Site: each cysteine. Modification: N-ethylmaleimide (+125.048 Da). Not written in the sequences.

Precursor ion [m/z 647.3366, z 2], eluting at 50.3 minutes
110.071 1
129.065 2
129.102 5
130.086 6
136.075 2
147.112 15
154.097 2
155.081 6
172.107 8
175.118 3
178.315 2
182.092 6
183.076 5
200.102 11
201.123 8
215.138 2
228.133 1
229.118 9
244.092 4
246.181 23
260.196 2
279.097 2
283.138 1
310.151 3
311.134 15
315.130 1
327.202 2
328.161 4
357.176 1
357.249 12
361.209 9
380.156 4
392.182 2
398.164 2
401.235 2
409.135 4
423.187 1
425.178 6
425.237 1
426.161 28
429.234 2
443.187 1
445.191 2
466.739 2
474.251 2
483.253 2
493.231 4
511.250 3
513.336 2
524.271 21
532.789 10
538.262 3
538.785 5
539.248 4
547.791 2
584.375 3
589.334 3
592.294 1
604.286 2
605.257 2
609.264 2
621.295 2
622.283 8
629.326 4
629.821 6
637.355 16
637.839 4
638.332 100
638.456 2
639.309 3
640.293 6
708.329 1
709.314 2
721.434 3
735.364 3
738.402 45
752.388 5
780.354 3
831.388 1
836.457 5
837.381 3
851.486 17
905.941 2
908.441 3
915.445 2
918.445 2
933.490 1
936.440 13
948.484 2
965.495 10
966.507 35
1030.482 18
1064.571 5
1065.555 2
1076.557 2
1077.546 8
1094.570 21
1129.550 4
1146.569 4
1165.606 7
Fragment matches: 638.332 (parent-H2O++), 738.402 (y6+), 966.507 (y8+), 426.161 (b4-NH3+), 246.181 (y2+), 1094.570 (y9+), 524.271 (y4+), 1030.482 (b9-H2O+), 851.486 (y7+), 637.355 (y5+), 147.112 (y1+), 311.134 (b3-NH3+), 200.102 (b2+), 361.209 (y3+), 229.118 (int DL), 201.123 (int DL-CO), 172.107 (a2+), 1077.546 (y9-NH3+), 1165.606 (y10+), 640.293 (b6-NH3+), 425.178 (b4-H2O+), 182.092 (b2-H2O+), 130.086 (y1-NH3+), 129.102 (y1-H2O+), 538.785 (y9-H2O++), 752.388 (b7-H2O+), 183.076 (b2-NH3+), 244.092 (int QD), 539.248 (b5-NH3+), 1129.550 (b10-H2O+), 328.161 (b3+), 493.231 (int TIYD), 639.309 (b6-H2O+), 538.262 (b5-H2O+), 310.151 (b3-H2O+), 215.138 (int LT), 1076.557 (y9-H2O+), 136.075 (immonium Y), 392.182 (int IYD), 547.791 (y9++), 279.097 (int YD), 443.187 (b4+), 315.130 (int AQD), 357.176 (int QDL)
Top hit: QAQDLTIYDVK
Posterior probability: 99%
Formula: C57H92N14O20; Theoretical neutral mass: 1292.6612 Da; Intensity explained: 74%; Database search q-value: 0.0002; Precursor neutral mass: 1292.659 Da

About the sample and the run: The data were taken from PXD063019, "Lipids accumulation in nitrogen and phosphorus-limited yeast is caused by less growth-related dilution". The study's record names Yarrowia lipolytica and Rhodotorula toruloides. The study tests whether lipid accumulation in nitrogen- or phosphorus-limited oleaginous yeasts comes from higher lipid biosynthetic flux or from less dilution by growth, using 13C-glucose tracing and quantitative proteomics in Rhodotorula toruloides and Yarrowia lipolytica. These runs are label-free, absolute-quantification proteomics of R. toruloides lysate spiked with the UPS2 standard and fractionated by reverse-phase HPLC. Sample conditions: strain: IFO0880; material: cells; method: label-free data-dependent acquisition, Orbitrap Fusion Lumos. Digestion enzyme: trypsin. Precursor fragmentation: HCD.